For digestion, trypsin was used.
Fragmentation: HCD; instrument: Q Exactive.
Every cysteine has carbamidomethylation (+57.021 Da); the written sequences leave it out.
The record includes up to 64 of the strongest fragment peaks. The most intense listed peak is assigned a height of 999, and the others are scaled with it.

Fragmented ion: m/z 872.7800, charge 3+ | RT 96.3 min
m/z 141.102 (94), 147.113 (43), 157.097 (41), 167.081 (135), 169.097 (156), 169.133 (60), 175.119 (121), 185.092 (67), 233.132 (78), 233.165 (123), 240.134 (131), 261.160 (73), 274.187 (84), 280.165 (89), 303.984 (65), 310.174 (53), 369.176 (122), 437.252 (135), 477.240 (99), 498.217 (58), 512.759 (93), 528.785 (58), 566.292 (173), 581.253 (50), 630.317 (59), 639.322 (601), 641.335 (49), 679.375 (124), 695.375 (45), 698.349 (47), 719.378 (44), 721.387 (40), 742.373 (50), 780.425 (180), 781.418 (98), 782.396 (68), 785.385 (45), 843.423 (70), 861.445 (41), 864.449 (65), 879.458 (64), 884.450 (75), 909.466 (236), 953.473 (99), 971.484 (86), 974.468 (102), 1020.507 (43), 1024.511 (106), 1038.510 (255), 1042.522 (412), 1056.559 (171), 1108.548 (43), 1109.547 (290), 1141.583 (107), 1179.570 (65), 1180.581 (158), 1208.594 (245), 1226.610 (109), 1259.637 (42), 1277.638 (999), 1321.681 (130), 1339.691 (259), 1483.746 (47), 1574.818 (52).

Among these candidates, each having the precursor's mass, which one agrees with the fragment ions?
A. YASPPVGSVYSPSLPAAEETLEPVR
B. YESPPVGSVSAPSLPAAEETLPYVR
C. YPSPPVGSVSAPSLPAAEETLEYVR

YPSPPVGSVSAPSLPAAEETLEYVR, labeled C.

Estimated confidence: almost certain
Peak annotations: {"y(11)": 1277.638, "y(11)++": 639.322, "b(11)": 1042.522, "y(9)": 1109.547, "b(14)": 1339.691, "y(8)": 1038.510, "b(13)-H2O": 1208.594, "y(7)": 909.466, "y(6)": 780.425, "y(4)": 566.292, "y(10)": 1180.581, "AP internal": 169.097, "y(3)": 437.252, "PS-H2O internal": 167.081, "PAA internal": 240.134, "b(14)-H2O": 1321.681, "y(5)": 679.375, "PAAE internal": 369.176, "y(1)": 175.119, "b(13)": 1226.610, "b(11)-H2O": 1024.511, "b(10)-H2O": 953.473, "AP-CO internal": 141.102, "b(10)": 971.484, "y(2)": 274.187, "a(2)": 233.132, "b(9)": 884.450, "PS internal": 185.092, "y(11)-H2O++": 630.317, "PAAEE internal": 498.217, "y(14)": 1574.818, "b(6)": 641.335, "b(7)": 698.349, "b(8)": 785.385, "y(8)-H2O": 1020.507, "y(11)-H2O": 1259.637, "VG internal": 157.097}